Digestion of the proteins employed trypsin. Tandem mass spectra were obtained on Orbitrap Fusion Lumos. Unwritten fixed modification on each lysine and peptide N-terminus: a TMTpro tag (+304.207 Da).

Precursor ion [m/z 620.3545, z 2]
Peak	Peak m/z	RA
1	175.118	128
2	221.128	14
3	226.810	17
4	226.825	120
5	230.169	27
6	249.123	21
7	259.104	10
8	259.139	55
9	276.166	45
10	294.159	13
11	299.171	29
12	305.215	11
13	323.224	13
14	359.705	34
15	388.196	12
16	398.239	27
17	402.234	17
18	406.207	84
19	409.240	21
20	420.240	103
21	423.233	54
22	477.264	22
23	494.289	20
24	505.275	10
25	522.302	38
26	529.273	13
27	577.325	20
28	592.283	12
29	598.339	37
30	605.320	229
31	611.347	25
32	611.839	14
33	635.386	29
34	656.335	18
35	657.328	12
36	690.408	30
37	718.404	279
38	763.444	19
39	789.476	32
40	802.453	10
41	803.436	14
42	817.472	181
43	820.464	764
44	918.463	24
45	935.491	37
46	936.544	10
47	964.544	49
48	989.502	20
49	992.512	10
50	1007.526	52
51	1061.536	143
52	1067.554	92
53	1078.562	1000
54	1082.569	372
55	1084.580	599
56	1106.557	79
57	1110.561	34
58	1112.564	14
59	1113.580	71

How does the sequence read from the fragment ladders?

The uncharged mass of the precursor at m/z 620.3545 (2+) is 1238.694 Da.

The y series goes from the C-terminus, and its starting value is water plus a proton (19.018):
y1 175.118: +156.100 = R
y2 276.166: +101.048 = T
y3 423.233: +147.067 = F
y4 522.302: +99.069 = V
y5 635.386: +113.084 = L/I
y6 763.444: +128.058 = Q
y7 820.464: +57.020 = G
Subtracting the last y ion from MH+: 419.24 = D with the terminal +304.21

b ions read from the N-terminal end; the starting point is a proton (1.007):
b1 420.240: +419.233 = D with the terminal +304.21
b2 477.264: +57.024 = G
b3 605.320: +128.056 = Q
b4 718.404: +113.084 = L/I
b5 817.472: +99.068 = V
b6 964.544: +147.072 = F
Subtract the last b ion from the whole peptide (MH+, less water): 257.15 = a gap consistent with R + T

Answer: the peptide is DGQLVFTR, with calculated mass 1238.694 Da. The ladders do not distinguish L from I.

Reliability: firm, 99%
What each peak is: 175.118 -> y1 | 276.166 -> y2 | 423.233 -> y3 | 522.302 -> y4 | 635.386 -> y5 | 763.444 -> y6 | 820.464 -> y7 | 420.240 -> b1 | 477.264 -> b2 | 605.320 -> b3 | 718.404 -> b4 | 817.472 -> b5 | 964.544 -> b6 | 259.139 -> y2-NH3 | 406.207 -> y3-NH3 | 505.275 -> y4-NH3 | 802.453 -> y7-H2O | 803.436 -> y7-NH3 | 577.325 -> a3 | 690.408 -> a4 | 789.476 -> a5 | 936.544 -> a6 | 611.347 -> precursor-H2O++ | 611.839 -> precursor-NH3++ | 221.128 -> internal FT-CO | 249.123 -> internal FT | 299.171 -> internal GQL | 398.239 -> internal GQLV | 305.215 -> cleaved tag